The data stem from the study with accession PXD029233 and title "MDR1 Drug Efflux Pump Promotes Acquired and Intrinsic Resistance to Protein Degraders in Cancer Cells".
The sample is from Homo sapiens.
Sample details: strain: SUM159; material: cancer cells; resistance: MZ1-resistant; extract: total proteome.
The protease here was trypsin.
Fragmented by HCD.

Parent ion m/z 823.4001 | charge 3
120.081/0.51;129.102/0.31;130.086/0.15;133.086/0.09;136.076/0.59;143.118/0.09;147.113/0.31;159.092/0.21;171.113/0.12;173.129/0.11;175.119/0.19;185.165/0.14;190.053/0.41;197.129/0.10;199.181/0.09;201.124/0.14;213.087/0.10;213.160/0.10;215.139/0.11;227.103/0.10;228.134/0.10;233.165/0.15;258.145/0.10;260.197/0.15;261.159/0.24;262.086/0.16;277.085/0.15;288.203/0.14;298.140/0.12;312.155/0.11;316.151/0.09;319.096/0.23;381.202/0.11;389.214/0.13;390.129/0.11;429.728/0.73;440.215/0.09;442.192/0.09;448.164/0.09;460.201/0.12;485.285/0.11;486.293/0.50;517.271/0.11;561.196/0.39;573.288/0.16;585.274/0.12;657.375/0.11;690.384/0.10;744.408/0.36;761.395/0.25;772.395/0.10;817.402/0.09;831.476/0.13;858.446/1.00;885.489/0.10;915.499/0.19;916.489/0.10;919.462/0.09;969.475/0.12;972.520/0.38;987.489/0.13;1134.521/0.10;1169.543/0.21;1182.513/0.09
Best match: LGSSDILNYSGNLM(+15.99)EPPFQNQK
Probability correct: 99%
Modifications: oxidation on M14 | Chemical formula: C107H166N28O37S | Calculated monoisotopic mass: 2467.1689 Da | Precursor mass error: +3.9 ppm | Bond coverage: 11 of 21 | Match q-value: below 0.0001 | Protein's organism: Homo sapiens | Precursor neutral mass: 2467.178 Da
Assignments: 120.081 F immonium, 129.102 y(1)-H2O, 130.086 y(1)-NH3, 136.076 Y immonium, 143.118 a(2), 147.113 y(1), 171.113 b(2), 227.103 int(EP), 228.134 int(LN), 258.145 b(3), 277.085 int(M(+15.99)E), 298.140 int(SDI-H2O), 316.151 int(SDI), 381.202 y(6)++, 389.214 y(3), 429.728 y(7)++, 442.192 b(5)-H2O, 460.201 b(5), 517.271 y(4), 573.288 b(6), 761.395 y(6), 858.446 y(7), 969.475 y(8)-H2O, 987.489 y(8), 1134.521 y(9), 1169.543 y(21)-NH3++